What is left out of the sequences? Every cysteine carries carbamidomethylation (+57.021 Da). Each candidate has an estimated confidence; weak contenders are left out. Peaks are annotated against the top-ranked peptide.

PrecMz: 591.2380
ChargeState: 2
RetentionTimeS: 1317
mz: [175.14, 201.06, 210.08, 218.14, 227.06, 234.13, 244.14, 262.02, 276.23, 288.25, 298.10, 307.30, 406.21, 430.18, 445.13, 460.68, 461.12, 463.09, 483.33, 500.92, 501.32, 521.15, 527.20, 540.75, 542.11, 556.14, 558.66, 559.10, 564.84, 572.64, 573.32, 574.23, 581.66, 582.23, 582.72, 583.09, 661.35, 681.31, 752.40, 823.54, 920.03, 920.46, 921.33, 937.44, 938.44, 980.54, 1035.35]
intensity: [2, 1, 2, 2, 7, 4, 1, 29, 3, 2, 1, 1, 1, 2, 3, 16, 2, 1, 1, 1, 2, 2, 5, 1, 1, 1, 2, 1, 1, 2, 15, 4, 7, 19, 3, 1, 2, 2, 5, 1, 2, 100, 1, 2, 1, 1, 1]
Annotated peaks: y4 521.15, y5 +C 681.31, y6 +A 752.40, y8 +PA 920.46, y8++ 460.68, b2 +TC 262.02, a2 234.13, precursor-H2O++ 582.23, y8 isotope 921.33
Matches:
- TCPAACDVCK (confidence 0.99)
Elemental formula: C45H76N14O17S3
Error: -5.1 ppm
Backbone bonds with an ion: 4 of 9
Taxon: Prymnesium parvum

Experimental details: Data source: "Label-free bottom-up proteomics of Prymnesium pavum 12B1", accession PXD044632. Taxon: Prymnesium parvum. Experimental condition: strain: 12B1; material: lyophilized cell pellet; extract: tryptic peptides (urea/SDS lysate). Proteins were proteolysed with trypsin. Note that the data were acquired on Orbitrap Fusion with CID fragmentation. Expect fragment mass errors of up to 0.5 m/z.